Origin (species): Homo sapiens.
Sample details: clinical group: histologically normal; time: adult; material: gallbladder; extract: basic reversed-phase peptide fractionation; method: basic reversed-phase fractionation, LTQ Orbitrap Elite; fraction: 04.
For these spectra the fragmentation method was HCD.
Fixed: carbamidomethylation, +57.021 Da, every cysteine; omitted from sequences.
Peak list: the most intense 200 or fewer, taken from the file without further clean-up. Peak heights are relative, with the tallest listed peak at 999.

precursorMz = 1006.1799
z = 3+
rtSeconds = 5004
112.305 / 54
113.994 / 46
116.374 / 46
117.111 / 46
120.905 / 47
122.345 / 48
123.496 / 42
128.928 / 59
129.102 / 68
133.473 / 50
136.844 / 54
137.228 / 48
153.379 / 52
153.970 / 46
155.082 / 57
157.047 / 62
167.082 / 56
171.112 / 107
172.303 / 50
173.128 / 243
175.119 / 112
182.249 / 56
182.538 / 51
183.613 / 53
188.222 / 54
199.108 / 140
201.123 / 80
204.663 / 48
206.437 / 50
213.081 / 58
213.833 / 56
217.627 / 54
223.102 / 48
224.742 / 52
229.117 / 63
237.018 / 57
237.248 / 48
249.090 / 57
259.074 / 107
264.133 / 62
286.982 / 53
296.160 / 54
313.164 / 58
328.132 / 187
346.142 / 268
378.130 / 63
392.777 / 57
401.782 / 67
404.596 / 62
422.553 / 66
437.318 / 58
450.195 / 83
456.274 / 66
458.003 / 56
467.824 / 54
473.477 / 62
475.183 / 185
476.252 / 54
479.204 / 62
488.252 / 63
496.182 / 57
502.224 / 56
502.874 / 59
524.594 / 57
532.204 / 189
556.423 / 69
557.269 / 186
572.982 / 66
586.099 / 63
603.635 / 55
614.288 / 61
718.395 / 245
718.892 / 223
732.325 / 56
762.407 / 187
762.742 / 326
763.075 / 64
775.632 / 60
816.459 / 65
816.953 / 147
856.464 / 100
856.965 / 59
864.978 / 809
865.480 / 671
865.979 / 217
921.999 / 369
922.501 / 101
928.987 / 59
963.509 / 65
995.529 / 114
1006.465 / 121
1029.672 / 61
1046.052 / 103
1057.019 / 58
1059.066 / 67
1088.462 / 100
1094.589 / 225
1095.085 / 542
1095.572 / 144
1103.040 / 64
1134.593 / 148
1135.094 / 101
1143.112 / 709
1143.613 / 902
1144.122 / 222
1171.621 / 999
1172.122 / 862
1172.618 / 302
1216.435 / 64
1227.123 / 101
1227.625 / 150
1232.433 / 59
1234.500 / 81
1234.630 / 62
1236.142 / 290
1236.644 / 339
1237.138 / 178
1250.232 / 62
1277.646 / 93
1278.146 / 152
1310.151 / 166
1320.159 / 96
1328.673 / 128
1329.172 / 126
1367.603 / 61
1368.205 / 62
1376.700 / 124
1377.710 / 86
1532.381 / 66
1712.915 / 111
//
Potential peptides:
1. SLPTM(ox)EGPPTFNPPVPYFGRLQGGLTAR - 0.90
Intensity explained: 60%
Bond coverage: 12 of 27
Residues the ladder does not order: S1-L2, P3-M5, P14-V15, P16-A27
Fragment ions: 173.128 is a(2)+ | 175.119 is y(1)+ | 201.123 is b(2)+ | 296.160 is int(PPT) | 328.132 is int(PTM(ox)-H2O) | 346.142 is int(PTM(ox)) | 378.130 is int(TM(ox)E) | 475.183 is int(PTM(ox)E) | 532.204 is int(PTM(ox)EG) | 557.269 is int(PPTFN) | 718.395 is y(13)++ | 718.892 is y(13)++ isotope | 732.325 is b(7)+ | 816.459 is y(15)++ | 856.464 is y(16)-NH3++ | 856.965 is y(16)-NH3++ isotope | 864.978 is y(16)++ | 865.480 is y(16)++ isotope | 865.979 is y(16)++ 2nd isotope | 921.999 is y(17)++ | 922.501 is y(17)++ isotope | 995.529 is y(18)++ | 1046.052 is y(19)++ | 1094.589 is y(20)++ | 1095.085 is y(20)++ isotope | 1134.593 is y(21)-NH3++ | 1135.094 is y(21)-NH3++ isotope | 1143.112 is y(21)++ | 1143.613 is y(21)++ isotope | 1144.122 is y(21)++ 2nd isotope | 1171.621 is y(22)++ | 1172.122 is y(22)++ isotope | 1172.618 is y(22)++ 2nd isotope | 1236.142 is y(23)++ | 1236.644 is y(23)++ isotope | 1237.138 is y(23)++ 2nd isotope